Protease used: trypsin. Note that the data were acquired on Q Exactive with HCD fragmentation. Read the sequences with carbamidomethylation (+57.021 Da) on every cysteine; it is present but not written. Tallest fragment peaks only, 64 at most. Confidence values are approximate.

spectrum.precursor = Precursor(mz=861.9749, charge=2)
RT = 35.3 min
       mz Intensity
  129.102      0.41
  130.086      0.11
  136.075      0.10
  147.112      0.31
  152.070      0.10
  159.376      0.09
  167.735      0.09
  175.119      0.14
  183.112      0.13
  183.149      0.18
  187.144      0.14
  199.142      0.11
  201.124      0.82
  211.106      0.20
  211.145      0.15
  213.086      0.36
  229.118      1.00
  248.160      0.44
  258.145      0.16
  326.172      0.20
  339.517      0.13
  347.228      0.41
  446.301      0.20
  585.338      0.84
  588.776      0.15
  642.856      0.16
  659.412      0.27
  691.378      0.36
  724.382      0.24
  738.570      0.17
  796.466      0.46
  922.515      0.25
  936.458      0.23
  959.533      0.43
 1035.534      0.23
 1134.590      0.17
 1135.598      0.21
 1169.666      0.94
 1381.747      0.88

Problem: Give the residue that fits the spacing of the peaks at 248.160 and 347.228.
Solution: Measured gap 99.068 versus residue mass 99.068: a match to valine (V).

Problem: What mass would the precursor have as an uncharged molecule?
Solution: Subtract 1.00728 from the m/z and multiply the result by 2: 1721.935 Da.

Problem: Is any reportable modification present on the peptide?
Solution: No reportable modification.

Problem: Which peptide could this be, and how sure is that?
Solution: EVLPDPIYHNVVVTK [very strong, 99%]

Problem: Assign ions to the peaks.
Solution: y1-18 129.102; y1-17 130.086; imm Y 136.075; y1 147.112; LP-28 internal 183.149; VV internal 199.142; a2 201.124; b2-18 211.106; LP internal 211.145; PD internal 213.086; b2 229.118; y2 248.160; LPD internal 326.172; y3 347.228; y4 446.301; y10^2 585.338; y11^2 642.856; y6 659.412; y12^2 691.378; PIYHNV internal 724.382; y7 796.466; y8 959.533; y10 1169.666; y12 1381.747

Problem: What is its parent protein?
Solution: Small ribosomal subunit protein uS7 (rpsG, E6MHN6, Pseudoramibacter alactolyticus), residues 11 to 25.

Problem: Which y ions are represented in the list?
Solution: y1, y2, y3, y4, y6, y7, y8, y10, y11 and y12.

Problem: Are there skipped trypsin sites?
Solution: Count: 0.

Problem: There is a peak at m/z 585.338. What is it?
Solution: Peak at m/z 585.338, assigned y10^2: the last 10 residues (PIYHNVVVTK), charge 2+.